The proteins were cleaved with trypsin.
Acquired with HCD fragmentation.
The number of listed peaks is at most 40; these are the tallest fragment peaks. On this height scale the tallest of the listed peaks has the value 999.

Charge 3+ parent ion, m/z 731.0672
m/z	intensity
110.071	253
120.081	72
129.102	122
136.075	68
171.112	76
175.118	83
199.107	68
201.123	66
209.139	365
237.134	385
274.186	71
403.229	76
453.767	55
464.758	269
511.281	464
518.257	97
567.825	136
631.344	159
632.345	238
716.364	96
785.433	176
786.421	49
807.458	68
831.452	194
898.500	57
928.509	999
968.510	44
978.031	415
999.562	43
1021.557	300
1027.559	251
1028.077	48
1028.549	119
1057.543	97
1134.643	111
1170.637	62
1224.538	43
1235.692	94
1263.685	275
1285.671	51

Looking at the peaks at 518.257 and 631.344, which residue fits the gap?
The spacing of 113.087 matches leucine or isoleucine (L/I), whose residue mass is 113.084.

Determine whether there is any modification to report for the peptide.
No, none.

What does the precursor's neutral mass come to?
M = (m/z − 1.00728) × 3 = 2190.180 Da.

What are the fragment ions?
175.12 y(1) +R
274.19 y(2) +V
403.23 y(3) +E
518.26 y(4) +D
631.34 y(5) +I
831.45 y(7) +TV
928.51 y(8) +P
464.76 y(8)++
1057.54 y(9) +E
1170.64 y(10) +L
1285.67 y(11) +D
978.03 y(17)++
1027.56 y(18)++ +V
237.13 b(2) +HV
807.46 b(7)
453.77 b(8)++ +V
1021.56 b(9) +D
511.28 b(9)++
1134.64 b(10) +L
567.83 b(10)++
1263.69 b(11) +E
632.35 b(11)++
209.14 a(2)
1235.69 a(11)
171.11 internal-AV
199.11 internal-PT
201.12 internal-TV
110.07 Imm-H
120.08 Imm-F

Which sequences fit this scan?
HVPRAVFVDLEPTVIDEVR
Reliability: confident
Close rivals: n/a

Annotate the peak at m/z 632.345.
The m/z 632.345 peak is b(11)++, meaning the first 11 residues (HVPRAVFVDLE), charge 2+.

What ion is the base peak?
m/z 928.509 is labelled y(8), which refers to the last 8 residues (PTVIDEVR), charge 1+.

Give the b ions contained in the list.
b2, b7, b8, b9, b10 and b11.

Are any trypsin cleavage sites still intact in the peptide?
1 skipped, after R4.